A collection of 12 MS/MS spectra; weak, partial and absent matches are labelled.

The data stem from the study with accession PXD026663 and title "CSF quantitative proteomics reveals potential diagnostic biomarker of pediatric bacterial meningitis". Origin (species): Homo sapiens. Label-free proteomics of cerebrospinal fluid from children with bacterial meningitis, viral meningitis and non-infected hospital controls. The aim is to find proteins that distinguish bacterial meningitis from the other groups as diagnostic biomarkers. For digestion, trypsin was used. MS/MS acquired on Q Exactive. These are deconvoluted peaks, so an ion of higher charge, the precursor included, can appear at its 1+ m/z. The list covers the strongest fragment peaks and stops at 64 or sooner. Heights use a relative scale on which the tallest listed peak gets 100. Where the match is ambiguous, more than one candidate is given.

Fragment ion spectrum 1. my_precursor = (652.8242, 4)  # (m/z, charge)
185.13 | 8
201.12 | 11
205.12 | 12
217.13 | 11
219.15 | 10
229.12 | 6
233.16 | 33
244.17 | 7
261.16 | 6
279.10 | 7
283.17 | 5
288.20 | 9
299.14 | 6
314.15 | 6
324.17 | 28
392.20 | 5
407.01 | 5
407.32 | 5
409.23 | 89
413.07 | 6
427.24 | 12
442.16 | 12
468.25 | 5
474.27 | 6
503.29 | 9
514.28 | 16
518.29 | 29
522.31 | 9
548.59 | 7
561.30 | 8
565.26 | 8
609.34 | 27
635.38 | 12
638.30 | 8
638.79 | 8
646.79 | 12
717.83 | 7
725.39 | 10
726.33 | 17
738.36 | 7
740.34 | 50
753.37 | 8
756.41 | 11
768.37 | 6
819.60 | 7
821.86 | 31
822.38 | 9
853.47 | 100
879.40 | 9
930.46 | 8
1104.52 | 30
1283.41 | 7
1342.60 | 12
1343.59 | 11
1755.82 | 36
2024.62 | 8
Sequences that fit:
#1 (cam)-FFTREPQDTYHYLPFSLPHR (0.30)
#2 another sequence or form (0.70)
Interpreted peaks: 201.12: int(SL), 205.12: y3^2, 324.17: a2, 392.20: y3-NH3, 409.23: y3, 427.24: y7^2, 522.31: y4, 609.34: y5, 738.36: b5, 740.34: b11^2, 756.41: y6, 821.86: b12^2, 853.47: y7, 1342.60: b10, 1755.82: b13

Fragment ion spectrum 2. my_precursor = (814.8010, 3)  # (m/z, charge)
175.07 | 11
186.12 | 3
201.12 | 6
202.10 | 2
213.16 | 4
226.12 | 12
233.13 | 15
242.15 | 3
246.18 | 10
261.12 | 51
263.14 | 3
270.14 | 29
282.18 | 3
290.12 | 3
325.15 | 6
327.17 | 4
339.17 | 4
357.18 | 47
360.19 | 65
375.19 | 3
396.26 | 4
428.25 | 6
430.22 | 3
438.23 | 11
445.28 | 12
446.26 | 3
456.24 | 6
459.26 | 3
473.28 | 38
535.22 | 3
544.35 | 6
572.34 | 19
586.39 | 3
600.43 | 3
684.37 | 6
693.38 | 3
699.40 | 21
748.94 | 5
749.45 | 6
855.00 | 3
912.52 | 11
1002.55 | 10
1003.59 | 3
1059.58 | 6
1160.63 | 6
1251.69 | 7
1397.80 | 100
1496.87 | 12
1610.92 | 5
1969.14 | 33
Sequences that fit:
#1 SSLSVPYVIVPLK(cam)TGLQEVEVK (0.25)
#2 SSLSVPYVIVPLKTGLQEVE(cam)VK (0.05)
#3 SSLSVPYVIVPLKTGLQE(cam)VEVK (0.05)
#4 another sequence or form (0.65)
Localization is not certain.
Interpreted peaks, assuming the first: 175.07: b2, 201.12: int(SL), 213.16: int(VI), 233.13: int(PY-CO), 242.15: int(LQ), 246.18: y2, 261.12: int(PY), 263.14: int(YV), 270.14: b3-H2O, 357.18: b4-H2O, 360.19: int(VPY), 375.19: b4, 396.26: int(PLK(cam)), 456.24: b5-H2O, 459.26: int(VPYV), 473.28: int(PYVI), 572.34: int(PYVIV), 699.40: y12^2, 748.94: y13^2, 1002.55: y9, 1397.80: y12, 1496.87: y13

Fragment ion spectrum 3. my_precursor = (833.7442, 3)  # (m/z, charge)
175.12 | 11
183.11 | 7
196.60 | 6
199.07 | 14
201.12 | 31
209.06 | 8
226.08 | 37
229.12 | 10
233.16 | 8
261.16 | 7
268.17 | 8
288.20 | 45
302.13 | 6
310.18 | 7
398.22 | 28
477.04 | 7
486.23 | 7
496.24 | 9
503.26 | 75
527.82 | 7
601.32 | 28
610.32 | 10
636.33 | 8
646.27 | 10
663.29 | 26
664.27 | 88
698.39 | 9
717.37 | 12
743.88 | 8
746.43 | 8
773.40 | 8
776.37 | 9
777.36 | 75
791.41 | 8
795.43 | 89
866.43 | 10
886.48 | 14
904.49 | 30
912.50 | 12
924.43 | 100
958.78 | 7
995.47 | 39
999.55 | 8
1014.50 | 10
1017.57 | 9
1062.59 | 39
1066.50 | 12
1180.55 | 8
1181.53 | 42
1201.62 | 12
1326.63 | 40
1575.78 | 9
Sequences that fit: not identified

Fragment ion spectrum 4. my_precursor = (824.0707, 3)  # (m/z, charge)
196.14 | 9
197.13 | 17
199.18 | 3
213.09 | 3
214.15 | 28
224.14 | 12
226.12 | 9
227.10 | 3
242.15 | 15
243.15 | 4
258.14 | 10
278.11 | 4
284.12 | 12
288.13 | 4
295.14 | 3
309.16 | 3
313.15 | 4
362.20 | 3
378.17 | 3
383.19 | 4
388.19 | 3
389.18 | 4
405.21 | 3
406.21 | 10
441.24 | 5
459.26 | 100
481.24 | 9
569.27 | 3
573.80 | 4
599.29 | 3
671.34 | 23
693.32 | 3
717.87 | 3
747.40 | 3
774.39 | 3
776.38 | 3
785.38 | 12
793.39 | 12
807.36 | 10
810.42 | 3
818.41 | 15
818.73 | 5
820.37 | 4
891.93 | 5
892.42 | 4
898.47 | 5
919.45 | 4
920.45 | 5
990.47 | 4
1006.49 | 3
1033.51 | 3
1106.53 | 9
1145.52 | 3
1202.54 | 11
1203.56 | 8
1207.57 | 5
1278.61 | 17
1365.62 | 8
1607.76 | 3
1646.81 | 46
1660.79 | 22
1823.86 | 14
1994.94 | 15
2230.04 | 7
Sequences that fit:
#1 QLYNKYPDAVATWLNPDPSQK and a sodium ion in place of a proton (+21.982 Da), position not fixed by the fragments (0.90)
Interpreted peaks: 213.09: int(PD), 214.15: a2, 224.14: b2-H2O, 242.15: b2, 243.15: int(NK), 258.14: y2-NH3, 278.11: int(YN), 284.12: int(PDA), 288.13: int(TW), 295.14: int(PSQ-H2O), 313.15: int(PSQ), 362.20: y3, 383.19: int(PDAV), 388.19: b3-NH3, 405.21: b3, 406.21: int(YNK), 441.24: y4-H2O, 459.26: y4, 569.27: int(YNKY), 693.32: y6, 793.39: b6-NH3, 807.36: y7, 810.42: b6, 818.41: p-NH3^3, 920.45: y8, 1006.49: b17^2, 1033.51: y18^2, 1106.53: y9, 1207.57: y10, 1278.61: y11, 1646.81: b14-NH3, 1660.79: y15, 1823.86: y16, 1994.94: b17-NH3

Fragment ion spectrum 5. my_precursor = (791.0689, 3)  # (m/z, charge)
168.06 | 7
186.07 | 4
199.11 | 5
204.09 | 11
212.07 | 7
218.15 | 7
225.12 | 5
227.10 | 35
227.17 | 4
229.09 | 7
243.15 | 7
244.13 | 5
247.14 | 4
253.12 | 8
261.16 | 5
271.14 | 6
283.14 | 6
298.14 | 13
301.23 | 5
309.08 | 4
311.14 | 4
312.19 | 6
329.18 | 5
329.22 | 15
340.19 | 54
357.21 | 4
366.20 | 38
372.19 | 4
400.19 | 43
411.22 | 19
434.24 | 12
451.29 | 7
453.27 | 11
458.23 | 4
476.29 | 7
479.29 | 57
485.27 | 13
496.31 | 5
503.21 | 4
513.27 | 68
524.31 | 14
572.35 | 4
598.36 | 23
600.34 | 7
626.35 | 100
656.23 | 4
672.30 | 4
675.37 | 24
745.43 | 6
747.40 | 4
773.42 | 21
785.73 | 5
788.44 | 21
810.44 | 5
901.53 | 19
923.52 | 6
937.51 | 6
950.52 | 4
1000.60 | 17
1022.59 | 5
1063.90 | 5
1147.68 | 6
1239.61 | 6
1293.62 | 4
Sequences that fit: unassigned

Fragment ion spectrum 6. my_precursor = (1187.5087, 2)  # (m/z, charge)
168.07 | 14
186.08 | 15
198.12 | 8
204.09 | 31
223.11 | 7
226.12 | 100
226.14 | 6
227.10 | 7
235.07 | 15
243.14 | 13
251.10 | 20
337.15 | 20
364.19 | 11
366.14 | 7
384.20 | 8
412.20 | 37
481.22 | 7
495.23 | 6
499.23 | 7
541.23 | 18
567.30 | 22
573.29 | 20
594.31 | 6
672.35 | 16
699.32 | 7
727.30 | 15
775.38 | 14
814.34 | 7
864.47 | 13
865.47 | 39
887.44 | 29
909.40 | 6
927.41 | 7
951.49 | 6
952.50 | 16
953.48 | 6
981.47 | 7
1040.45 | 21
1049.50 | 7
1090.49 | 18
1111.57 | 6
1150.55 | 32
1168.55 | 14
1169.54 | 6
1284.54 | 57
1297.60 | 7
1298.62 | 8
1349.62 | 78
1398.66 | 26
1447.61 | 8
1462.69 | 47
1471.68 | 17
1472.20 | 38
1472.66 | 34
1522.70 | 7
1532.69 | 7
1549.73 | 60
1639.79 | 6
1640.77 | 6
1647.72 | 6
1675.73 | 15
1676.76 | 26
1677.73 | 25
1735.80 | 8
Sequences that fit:
#1 ADEPQWSLYPSDSQVS(ph)EEVK (0.80)
#2 another sequence or form (0.20)
Interpreted peaks: 364.19: int(SLY), 412.20: int(PQW), 499.23: int(PQWS), 541.23: b5, 573.29: y5-H3PO4, 672.35: y6-H3PO4, 727.30: b6, 775.38: y14-H3PO4^2, 814.34: b7, 887.44: y8-H3PO4, 909.40: b8-H2O, 927.41: b8, 1090.49: b9, 1169.54: b10-H2O, 1284.54: y11, 1349.62: y12-H3PO4, 1447.61: y12, 1462.69: y13-H3PO4, 1549.73: y14-H3PO4, 1647.72: y14, 1735.80: y15-H3PO4

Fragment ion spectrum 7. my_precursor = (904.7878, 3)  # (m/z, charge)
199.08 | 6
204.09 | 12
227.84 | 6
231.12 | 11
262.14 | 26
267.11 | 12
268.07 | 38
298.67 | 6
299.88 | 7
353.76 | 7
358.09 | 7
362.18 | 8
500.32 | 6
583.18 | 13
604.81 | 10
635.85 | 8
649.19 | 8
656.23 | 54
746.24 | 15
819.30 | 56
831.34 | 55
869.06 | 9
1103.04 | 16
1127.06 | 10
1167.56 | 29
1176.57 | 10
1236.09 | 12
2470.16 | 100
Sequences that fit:
#1 LKHELTDEELQSLFTNFANVVDK plus a sodium ion in place of a proton (+21.982 Da), site not determined (0.40)
#2 another sequence or form (0.60)
Interpreted peaks: 262.14: y2, 1103.04: y19^2, 1127.06: b19^2, 1167.56: y20^2, 1176.57: b20^2, 1236.09: y21^2

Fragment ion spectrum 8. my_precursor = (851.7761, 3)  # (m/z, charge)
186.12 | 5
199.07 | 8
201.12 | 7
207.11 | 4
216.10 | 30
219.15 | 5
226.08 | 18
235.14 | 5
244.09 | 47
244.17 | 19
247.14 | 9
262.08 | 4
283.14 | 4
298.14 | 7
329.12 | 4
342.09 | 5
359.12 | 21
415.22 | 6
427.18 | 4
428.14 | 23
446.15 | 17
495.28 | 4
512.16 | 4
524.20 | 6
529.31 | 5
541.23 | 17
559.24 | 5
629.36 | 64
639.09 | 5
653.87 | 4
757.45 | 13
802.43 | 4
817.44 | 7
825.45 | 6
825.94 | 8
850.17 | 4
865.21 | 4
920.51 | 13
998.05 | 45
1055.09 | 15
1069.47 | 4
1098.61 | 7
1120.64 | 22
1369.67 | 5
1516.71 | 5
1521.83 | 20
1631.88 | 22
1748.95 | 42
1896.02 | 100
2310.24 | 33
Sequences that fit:
#1 NEDSLVFVQTDK(cam)SIYKPGQTVK (0.55)
#2 NEDSLVFVQTD(cam)KSIYKPGQTVK (0.20)
#3 another sequence or form (0.25)
Localization is not certain.
Interpreted peaks, assuming the first: 201.12: int(SL), 216.10: a2, 219.15: int(VF-CO), 226.08: b2-H2O, 244.09: b2, 247.14: int(VF), 283.14: int(PGQ), 342.09: b3-NH3, 359.12: b3, 428.14: b4-H2O, 446.15: b4, 541.23: b5-H2O, 559.24: b5, 629.36: y6, 757.45: y7, 825.45: y14^2, 920.51: y8, 998.05: y17^2, 1120.64: y10, 1521.83: y13, 1631.88: y14-H2O, 1748.95: y15, 1896.02: y16, 2310.24: y20

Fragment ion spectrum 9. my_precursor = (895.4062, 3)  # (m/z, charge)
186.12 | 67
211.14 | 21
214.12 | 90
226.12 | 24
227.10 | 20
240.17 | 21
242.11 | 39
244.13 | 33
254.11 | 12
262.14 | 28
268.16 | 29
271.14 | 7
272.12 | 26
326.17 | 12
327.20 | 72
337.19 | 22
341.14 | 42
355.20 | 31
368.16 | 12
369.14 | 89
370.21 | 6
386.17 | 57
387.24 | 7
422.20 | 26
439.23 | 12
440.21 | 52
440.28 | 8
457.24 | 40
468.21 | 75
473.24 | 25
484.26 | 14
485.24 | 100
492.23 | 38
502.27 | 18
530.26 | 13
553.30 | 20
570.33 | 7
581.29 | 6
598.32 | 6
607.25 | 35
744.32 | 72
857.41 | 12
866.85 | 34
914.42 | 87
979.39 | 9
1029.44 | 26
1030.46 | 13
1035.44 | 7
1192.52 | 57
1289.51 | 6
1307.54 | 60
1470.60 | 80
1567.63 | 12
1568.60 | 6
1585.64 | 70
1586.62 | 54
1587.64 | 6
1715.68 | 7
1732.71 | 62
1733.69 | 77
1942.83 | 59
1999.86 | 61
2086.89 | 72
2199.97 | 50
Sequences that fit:
#1 N(deam)GVNVISGPIFDYDYDGLHDTEDK (0.80)
#2 NGVN(deam)VISGPIFDYDYDGLHDTEDK (0.10)
Localization is not certain.
Interpreted peaks, assuming the first: 186.12: int(VN-CO), 211.14: int(PI), 214.12: int(VN), 242.11: int(SGP), 244.13: a3, 254.11: b3-H2O, 262.14: y2, 268.16: int(GPI), 271.14: int(GVN), 272.12: b3, 327.20: int(NVI), 355.20: int(ISGP), 368.16: b4-H2O, 369.14: b4-NH3, 370.21: int(GVNV), 386.17: b4, 457.24: a5, 468.21: b5-NH3, 473.24: int(PIFD), 485.24: b5, 492.23: y4, 570.33: a6, 581.29: b6-NH3, 598.32: b6, 607.25: y5, 744.32: y6, 857.41: y7, 866.85: y14^2, 914.42: y8, 1029.44: y9, 1035.44: y18-NH3^2, 1192.52: y10, 1289.51: y11-H2O, 1307.54: y11, 1470.60: y12, 1567.63: y13-H2O, 1568.60: y13-NH3, 1585.64: y13, 1715.68: y14-NH3, 1732.71: y14, 1942.83: y16, 1999.86: y17, 2086.89: y18, 2199.97: y19

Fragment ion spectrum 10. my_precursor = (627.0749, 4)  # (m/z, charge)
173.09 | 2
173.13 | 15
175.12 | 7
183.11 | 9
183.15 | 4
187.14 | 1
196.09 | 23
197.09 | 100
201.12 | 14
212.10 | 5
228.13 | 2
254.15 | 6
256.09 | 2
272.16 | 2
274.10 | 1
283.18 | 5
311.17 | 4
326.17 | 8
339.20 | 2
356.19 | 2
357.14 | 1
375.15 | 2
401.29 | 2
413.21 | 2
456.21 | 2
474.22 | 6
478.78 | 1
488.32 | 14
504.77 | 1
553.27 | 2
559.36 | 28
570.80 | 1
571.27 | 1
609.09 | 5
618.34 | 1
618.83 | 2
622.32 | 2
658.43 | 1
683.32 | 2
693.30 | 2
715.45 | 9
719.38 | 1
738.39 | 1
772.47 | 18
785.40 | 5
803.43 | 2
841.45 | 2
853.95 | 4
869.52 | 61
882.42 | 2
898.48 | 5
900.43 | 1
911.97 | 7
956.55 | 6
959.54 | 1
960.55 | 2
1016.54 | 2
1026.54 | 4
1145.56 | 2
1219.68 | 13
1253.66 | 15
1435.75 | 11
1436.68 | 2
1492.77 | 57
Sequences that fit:
#1 VTASDPLDTLGSEGALSPGGVASLLR, carrying a sodium ion in place of a proton (+21.982 Da) at an undetermined site (0.90)
Interpreted peaks: 173.09: int(TA), 173.13: a2, 175.12: y1, 183.11: b2-H2O, 201.12: b2, 212.10: int(PGG), 228.13: int(GVA), 254.15: b3-H2O, 256.09: int(ASD-H2O), 272.16: b3, 274.10: int(ASD), 311.17: int(PGGV), 326.17: int(DPL), 375.15: int(TASD), 401.29: y3, 456.21: b5-H2O, 474.22: b5, 478.78: y10^2, 488.32: y4, 559.36: y5, 571.27: b6, 658.43: y6, 715.45: y7, 738.39: y16-NH3^2, 772.47: y8, 803.43: y17^2, 853.95: y18^2, 869.52: y9, 882.42: b9-H2O, 900.43: b9, 956.55: y10, 1016.54: y21^2, 1435.75: y15, 1492.77: y16

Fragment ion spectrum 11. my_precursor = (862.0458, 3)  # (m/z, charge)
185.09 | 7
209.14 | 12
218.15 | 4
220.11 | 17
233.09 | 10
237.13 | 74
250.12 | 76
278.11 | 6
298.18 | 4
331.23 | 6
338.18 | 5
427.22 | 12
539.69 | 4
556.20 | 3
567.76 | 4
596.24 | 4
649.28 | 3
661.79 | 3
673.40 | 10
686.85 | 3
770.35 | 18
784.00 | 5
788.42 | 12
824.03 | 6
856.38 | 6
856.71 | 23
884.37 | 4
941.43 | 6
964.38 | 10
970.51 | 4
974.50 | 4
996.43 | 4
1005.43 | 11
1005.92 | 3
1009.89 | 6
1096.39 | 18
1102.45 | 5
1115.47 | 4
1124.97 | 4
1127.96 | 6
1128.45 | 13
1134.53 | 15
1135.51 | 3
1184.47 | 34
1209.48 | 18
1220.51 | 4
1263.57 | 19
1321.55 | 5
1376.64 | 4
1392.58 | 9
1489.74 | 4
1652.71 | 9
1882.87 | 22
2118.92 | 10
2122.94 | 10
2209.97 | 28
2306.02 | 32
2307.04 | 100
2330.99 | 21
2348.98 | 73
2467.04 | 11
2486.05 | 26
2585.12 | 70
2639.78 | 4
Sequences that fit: no reliable match

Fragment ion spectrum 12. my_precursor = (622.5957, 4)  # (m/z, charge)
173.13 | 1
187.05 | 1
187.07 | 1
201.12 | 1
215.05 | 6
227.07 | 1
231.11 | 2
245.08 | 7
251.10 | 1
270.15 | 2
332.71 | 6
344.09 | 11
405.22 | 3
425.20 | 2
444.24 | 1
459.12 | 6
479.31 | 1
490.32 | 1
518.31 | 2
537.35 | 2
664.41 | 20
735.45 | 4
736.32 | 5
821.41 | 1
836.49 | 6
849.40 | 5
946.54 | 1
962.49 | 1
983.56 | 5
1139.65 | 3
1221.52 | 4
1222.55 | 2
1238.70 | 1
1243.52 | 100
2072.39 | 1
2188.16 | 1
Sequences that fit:
#1 ADSQAQLLLSTVVGVFTAPGLHLK plus a sodium ion in place of a proton (+21.982 Da), site not determined (0.40)
#2 another sequence or form (0.60)
Interpreted peaks: 270.15: int(TAP), 332.71: y6^2, 518.31: int(PGLHL), 664.41: y6, 735.45: y7, 736.32: b7, 821.41: a8, 836.49: y8, 849.40: b8, 962.49: b9, 983.56: y9, 1139.65: y11, 1238.70: y12